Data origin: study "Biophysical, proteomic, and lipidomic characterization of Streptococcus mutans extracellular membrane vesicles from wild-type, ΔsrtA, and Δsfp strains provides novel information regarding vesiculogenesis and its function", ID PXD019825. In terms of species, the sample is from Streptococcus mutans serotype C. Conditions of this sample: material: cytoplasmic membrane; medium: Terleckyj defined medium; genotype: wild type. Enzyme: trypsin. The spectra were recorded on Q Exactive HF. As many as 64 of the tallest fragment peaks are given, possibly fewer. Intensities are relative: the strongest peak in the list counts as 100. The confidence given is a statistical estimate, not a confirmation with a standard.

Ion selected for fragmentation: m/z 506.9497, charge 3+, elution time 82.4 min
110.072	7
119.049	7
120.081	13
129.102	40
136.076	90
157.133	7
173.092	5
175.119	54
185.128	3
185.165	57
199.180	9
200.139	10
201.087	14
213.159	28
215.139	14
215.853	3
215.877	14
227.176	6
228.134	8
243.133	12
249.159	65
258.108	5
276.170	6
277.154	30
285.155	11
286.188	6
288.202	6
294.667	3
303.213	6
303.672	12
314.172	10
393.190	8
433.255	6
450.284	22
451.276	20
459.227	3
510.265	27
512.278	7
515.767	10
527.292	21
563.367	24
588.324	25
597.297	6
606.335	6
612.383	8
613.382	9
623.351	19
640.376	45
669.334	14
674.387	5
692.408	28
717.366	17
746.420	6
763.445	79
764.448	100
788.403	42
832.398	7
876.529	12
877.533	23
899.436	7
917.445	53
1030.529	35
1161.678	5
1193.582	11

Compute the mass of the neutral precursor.
Result 1517.827 Da; calc: (m/z − 1.00728) × 3.

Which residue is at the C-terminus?
R, that is, arginine.

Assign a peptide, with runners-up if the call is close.
VLLYLEAEHYLR
Assignment confidence: very high

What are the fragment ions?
{"136.076": "imm(Y)", "185.165": "a2", "175.119": "y1", "917.445": "y7", "788.403": "y6", "1030.529": "y8", "213.159": "b2", "588.324": "y4", "717.366": "y5", "1193.582": "y9", "314.172": "internal LEA", "515.767": "y8^2+", "110.072": "imm(H)", "899.436": "y7-H2O", "288.202": "y2", "597.297": "y9^2+", "433.255": "y3-H2O", "459.227": "y7^2+", "294.667": "y4^2+"}

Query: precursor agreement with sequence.
Calculation gives m/z 506.9487, hence an error of +2.0 ppm.

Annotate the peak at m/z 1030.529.
The m/z 1030.529 peak is y8, meaning the last 8 residues (LEAEHYLR), charge 1+.